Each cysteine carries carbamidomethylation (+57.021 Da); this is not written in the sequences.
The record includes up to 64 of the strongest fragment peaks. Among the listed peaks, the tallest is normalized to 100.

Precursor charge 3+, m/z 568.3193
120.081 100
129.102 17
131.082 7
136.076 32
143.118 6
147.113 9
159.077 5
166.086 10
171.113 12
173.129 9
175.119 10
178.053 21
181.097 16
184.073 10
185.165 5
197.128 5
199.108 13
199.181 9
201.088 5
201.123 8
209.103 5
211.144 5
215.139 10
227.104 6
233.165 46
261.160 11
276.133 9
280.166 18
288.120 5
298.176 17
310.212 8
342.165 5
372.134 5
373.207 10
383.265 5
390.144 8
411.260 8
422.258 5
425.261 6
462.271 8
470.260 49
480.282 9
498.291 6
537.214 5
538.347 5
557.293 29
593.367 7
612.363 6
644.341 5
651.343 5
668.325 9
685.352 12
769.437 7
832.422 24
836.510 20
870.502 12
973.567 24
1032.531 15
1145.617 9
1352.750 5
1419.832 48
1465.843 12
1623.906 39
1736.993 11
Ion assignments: 147.113 -> y1 +K, 373.207 -> y3 +PE, 470.260 -> y4 +P, 557.293 -> y5 +S, 685.352 -> y6 +Q, 832.422 -> y7 +F, 1032.531 -> y9 +SI, 1145.617 -> y10 +I, 261.160 -> b2 +FI, 129.102 -> y1-H2O, 668.325 -> y6-NH3, 769.437 -> y14-H2O²⁺, 233.165 -> a2, 280.166 -> int(PTV-H2O), 298.176 -> int(PTV), 411.260 -> int(IPTV), 498.291 -> int(PTVIS), 120.081 -> imm F
ID: FIPTVISIFQSPPEK - 0.99
PTMs: none | Chemical formula: C82H127N17O22 | Calculated monoisotopic mass: 1701.9342 Da | Intensity explained: 45% | Taxon: Nematostella vectensis | Order taken from the database: F1-I2, P3-V5, S7-I8, P13-E14

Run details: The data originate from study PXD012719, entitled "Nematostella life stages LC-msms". Sample origin: Nematostella vectensis. Enzymatic digestion was performed using trypsin. Mass spectrometer: Q Exactive. The software merged each recognised isotope cluster into one peak at charge 1.